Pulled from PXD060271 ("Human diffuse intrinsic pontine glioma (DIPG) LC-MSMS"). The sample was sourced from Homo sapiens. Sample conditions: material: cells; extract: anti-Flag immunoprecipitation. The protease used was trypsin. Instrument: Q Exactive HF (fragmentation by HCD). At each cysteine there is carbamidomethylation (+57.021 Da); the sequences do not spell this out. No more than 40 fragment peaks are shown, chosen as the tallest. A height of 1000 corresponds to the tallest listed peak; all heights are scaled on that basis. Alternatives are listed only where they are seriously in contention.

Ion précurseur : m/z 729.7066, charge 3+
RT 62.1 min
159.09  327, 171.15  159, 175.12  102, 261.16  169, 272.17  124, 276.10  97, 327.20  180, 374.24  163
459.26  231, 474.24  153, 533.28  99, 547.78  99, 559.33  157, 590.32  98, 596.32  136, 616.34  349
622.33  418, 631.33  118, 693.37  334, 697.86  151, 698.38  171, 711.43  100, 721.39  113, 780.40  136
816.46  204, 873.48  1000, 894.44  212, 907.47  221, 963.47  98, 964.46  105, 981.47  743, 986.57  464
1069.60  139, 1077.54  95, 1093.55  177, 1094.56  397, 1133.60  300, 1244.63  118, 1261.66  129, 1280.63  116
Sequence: KKQDLYMWLSNSPHGPSAK, probability 0.90
Chemical formula: C98H151N27O28S
Monoisotopic mass: 2186.0943 Da
Error: +1.7 ppm
Matched intensity: 37%
Cleavages seen: 8 of 18
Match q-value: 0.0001
Observed mass: 2186.098 Da
Matched peaks:
* 981.47 = y10
* 1094.56 = y11
* 693.37 = y7
* 159.09 = imm W
* 459.26 = y5
* 907.47 = b7
* 894.44 = y9
* 1093.55 = b8
* 596.32 = y6
* 780.40 = y8
* 1280.63 = y12
* 547.78 = y11^2+
* 963.47 = y10-H2O